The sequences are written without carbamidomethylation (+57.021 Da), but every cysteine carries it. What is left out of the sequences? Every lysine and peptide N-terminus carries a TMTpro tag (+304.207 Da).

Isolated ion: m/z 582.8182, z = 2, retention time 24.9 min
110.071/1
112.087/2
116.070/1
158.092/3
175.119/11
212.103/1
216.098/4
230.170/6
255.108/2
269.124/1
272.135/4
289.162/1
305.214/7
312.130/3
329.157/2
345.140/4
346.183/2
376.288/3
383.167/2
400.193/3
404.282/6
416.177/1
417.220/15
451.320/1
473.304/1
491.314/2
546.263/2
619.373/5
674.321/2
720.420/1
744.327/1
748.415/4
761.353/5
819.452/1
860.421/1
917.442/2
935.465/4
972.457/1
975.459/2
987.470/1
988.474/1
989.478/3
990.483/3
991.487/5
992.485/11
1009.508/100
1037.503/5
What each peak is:
y1 +R	175.12
y3 +NQ	417.22
y4 +E	546.26
y5 +Q	674.32
y6 +S	761.35
b1 +V	404.28
b2 +S	491.31
b3 +Q	619.37
b4 +E	748.42
y1-NH3	158.09
y3-NH3	400.19
y6-NH3	744.33
b2-H2O	473.30
a1	376.29
a4	720.42
SQE internal	345.14
immonium R-NH3	112.09
tag ion	305.21
Sequence: VSQENQR
Estimated confidence: strong
Other possibilities: VSQEQNR - very weak
The peaks leave doubt about the order of one residue pair.
Modifications: only the fixed ones
Chemical formula: C41[13C]7H82N14[15N]2O17
Mass error: -0.1 ppm
Cleavages seen: 5 of 6
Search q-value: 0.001
Protein: Bromodomain testis-specific protein (Brdt, Q91Y44)
Location: 868-874
Organism: Mus musculus
Neutral mass: 1163.622 Da
Order taken from the database: N5-Q6

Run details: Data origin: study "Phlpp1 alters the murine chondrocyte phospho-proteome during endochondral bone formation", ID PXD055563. The sample analysed here came from Mus musculus. The sample: material: chondrocytes; extract: total protein (unenriched); fraction: 05. Proteolytic enzyme: trypsin. Source instrument: Orbitrap Fusion Lumos.